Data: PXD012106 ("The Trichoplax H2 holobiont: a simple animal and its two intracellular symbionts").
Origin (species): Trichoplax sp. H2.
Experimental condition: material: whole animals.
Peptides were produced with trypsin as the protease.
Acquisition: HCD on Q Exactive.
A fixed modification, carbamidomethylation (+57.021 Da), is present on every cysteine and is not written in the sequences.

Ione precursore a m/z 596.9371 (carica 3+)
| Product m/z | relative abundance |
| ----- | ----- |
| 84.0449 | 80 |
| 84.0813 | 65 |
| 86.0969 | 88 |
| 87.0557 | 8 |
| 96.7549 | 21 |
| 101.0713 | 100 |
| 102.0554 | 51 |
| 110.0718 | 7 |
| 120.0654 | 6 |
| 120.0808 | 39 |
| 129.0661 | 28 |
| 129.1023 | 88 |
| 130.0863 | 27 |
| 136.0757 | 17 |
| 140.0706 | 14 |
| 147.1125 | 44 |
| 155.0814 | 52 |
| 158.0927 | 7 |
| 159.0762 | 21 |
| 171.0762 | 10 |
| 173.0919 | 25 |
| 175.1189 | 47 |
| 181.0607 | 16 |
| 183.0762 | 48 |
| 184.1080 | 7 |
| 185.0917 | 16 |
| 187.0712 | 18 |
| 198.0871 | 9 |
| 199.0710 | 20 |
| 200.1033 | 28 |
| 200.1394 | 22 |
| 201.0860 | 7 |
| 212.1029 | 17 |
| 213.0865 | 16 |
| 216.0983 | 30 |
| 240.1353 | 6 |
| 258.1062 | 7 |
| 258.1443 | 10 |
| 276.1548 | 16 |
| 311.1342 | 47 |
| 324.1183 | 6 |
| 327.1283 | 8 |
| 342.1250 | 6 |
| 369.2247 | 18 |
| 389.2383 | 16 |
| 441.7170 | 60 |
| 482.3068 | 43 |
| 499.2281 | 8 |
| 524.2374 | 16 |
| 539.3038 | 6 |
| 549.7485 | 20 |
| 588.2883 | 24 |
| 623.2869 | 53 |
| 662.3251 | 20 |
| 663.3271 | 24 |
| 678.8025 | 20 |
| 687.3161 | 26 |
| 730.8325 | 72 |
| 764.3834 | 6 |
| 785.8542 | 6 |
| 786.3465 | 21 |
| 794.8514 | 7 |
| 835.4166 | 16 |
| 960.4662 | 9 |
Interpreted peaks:
175.1189,y1
441.7170,y6^2
499.2281,y7^2
549.7485,y8^2
623.2869,y9^2
687.3161,y10^2
730.8325,y11^2
201.0860,b2
158.0927,y1-NH3
678.8025,y10-NH3^2
785.8542,y12-H2O^2
786.3465,y12-NH3^2
183.0762,b2-H2O
311.1342,b3-H2O
102.0554,a1
173.0919,a2
84.0449,imm E-H2O
101.0713,imm Q
120.0808,imm F
136.0757,imm Y
Best hit: EAQSQFTDQEMYRR, probability 99%
Formula: C74H113N23O27S | Theoretical neutral mass: 1787.7897 Da | Precursor error: -0.1 ppm | Source protein: Galactokinase (TRIADDRAFT_53667, B3RPU6) | Precursor neutral mass: 1787.789 Da | Residues whose order the peaks leave open: E1-A2, Q9-R13